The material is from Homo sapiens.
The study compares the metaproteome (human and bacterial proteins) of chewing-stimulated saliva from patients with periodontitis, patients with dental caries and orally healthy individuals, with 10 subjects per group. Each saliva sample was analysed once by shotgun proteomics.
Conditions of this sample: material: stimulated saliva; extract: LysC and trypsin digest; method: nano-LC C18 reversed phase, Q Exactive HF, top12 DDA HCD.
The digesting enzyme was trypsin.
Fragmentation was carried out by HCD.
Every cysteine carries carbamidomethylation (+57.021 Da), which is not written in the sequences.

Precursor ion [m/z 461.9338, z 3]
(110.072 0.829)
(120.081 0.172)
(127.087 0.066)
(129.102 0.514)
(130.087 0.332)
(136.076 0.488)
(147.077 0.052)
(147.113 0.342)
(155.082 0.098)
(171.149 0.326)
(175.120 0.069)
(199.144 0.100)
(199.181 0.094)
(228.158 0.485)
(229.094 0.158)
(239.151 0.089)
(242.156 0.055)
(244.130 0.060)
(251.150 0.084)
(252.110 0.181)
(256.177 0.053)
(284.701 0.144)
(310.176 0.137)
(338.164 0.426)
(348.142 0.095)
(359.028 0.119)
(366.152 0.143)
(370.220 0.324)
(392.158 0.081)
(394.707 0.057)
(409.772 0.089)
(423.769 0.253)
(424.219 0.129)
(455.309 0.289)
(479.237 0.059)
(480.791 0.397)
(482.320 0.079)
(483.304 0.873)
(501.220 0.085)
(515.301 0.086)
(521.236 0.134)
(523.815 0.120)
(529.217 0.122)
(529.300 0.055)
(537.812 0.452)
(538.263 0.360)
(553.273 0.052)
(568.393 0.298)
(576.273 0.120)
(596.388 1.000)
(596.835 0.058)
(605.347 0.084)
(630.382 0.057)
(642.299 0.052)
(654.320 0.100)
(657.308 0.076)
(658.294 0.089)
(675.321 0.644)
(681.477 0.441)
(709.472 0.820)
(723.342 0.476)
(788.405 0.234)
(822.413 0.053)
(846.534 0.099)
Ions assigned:
y1	147.113
y2	310.176
y3	424.219
y4	538.263
y5	675.321
y5²⁺	338.164
y6	788.405
y6²⁺	394.707
b2	256.177
b3	370.220
b4	483.304
b4²⁺	242.156
b5	596.388
b6	709.472
b7	846.534
b7²⁺	423.769
b8²⁺	480.791
b9²⁺	537.812
y1-H2O	129.102
y1-NH3	130.087
y2-NH3²⁺	147.077
y4-NH3	521.236
y5-NH3	658.294
b2-NH3	239.151
b2-NH3²⁺	120.081
b9-NH3²⁺	529.300
a4	455.309
a5	568.393
a6	681.477
NN internal	229.094
IH internal	251.150
HN internal	252.110
HNN internal	366.152
NNY internal	392.158
IHNN internal	479.237
HNNY internal	529.217
imm. H	110.072
imm. Y	136.076
Likeliest peptide: VRNILIHNNYK (prob. 99%)
Modified residues: none
Calculated mass: 1382.7783 Da
Share of listed intensity explained: 78%
Bond coverage: 9 of 10
Protein match: Transmembrane protease serine 11D (TMPRSS11D, O60235)
Location: 255-265
Residues whose order the peaks leave open: V1-R2